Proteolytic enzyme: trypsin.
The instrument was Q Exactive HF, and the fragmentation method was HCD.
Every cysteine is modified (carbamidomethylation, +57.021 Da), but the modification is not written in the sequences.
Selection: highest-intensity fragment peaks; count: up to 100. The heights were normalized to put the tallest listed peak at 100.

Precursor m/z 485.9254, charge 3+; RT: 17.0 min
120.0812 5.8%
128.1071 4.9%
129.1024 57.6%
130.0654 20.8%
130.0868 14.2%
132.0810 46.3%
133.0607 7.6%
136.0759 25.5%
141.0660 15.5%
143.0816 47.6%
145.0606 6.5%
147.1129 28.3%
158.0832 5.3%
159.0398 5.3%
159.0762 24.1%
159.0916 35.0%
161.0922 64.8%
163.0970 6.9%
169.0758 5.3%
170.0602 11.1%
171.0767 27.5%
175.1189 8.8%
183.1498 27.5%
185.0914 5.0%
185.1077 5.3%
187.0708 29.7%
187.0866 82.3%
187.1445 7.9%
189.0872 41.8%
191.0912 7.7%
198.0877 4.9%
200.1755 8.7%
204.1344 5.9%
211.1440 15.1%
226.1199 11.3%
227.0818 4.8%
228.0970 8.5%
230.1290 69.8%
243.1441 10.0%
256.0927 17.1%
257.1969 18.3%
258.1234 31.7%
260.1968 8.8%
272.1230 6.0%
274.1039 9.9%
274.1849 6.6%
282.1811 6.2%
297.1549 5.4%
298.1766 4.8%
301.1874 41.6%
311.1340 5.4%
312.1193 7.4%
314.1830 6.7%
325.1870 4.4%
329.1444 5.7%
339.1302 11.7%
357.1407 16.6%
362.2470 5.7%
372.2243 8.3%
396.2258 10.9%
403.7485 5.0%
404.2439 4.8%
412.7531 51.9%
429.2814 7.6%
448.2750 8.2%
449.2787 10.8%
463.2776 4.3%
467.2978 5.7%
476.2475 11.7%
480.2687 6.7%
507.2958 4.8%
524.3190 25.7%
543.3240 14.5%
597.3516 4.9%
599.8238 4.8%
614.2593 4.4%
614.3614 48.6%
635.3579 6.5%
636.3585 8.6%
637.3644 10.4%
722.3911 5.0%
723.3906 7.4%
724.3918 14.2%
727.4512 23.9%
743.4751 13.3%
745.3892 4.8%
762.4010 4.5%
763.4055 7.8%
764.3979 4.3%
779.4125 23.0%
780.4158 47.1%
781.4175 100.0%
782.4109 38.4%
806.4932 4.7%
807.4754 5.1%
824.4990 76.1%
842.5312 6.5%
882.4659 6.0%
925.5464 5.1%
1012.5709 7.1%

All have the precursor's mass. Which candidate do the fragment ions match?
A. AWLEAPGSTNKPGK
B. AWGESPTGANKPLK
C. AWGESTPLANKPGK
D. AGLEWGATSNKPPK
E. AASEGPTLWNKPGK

C

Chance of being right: 99%
Marked peaks:
147.11 → y1
204.13 → y2
301.19 → y3
429.28 → y4
543.32 → y5
614.36 → y6
727.45 → y7
824.50 → y8
412.75 → y8 2+
925.55 → y9
463.28 → y9 2+
1012.57 → y10
599.82 → y12 2+
258.12 → b2
129.10 → y1-H2O
130.09 → y1-NH3
807.48 → y8-NH3
404.24 → y8-NH3 2+
614.26 → b6-H2O
230.13 → a2
256.09 → internal GES-H2O
274.10 → internal GES
282.18 → internal PLA
314.18 → internal ANK
396.23 → internal PLAN
524.32 → internal PLANK
159.09 → imm W